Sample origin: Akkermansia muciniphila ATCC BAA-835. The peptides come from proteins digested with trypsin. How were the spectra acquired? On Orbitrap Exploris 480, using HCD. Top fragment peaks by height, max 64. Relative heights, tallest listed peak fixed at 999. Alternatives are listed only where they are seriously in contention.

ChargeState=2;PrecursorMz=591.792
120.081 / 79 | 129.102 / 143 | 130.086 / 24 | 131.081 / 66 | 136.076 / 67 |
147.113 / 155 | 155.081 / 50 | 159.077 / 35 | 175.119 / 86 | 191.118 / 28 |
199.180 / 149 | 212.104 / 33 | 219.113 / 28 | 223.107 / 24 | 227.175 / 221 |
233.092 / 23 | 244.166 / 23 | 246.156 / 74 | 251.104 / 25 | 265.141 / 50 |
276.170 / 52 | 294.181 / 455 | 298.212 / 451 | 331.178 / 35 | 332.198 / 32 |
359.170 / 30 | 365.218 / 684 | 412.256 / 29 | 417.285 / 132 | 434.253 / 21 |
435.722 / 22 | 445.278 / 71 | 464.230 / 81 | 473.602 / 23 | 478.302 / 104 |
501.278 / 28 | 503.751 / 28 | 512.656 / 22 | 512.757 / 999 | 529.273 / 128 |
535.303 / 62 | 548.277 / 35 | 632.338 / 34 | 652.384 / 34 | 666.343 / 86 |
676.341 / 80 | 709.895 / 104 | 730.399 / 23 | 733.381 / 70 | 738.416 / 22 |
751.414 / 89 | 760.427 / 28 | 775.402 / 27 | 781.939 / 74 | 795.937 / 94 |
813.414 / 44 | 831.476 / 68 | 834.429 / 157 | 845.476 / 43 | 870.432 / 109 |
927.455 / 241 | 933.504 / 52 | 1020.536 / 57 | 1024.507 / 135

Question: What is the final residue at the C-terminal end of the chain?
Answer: R, that is, arginine.

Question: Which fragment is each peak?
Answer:
175.119,y1 +R
434.253,y3 +MK
535.303,y4 +T
666.343,y5 +M
813.414,y6 +F
870.432,y7 +G
435.722,y7²⁺
927.455,y8 +G
464.230,y8²⁺
1024.507,y9 +P
512.757,y9²⁺
548.277,y10²⁺ +A
159.077,b2 +SA
503.751,y9-H2O²⁺
131.081,a2
212.104,internal PGG
359.170,internal PGGF
120.081,imm(F)

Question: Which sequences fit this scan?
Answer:
#1 SAPGGFMTMKR	very strong, 99%

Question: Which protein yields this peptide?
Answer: Bifunctional purine biosynthesis protein PurH (purH, B2URE6), residues 365 to 375.

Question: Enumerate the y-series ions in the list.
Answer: y1, y3, y4, y5, y6, y7, y8, y9 and y10.

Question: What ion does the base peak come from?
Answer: m/z 512.757 is assigned as y9²⁺, that is, the last 9 residues (PGGFMTMKR), charge 2+.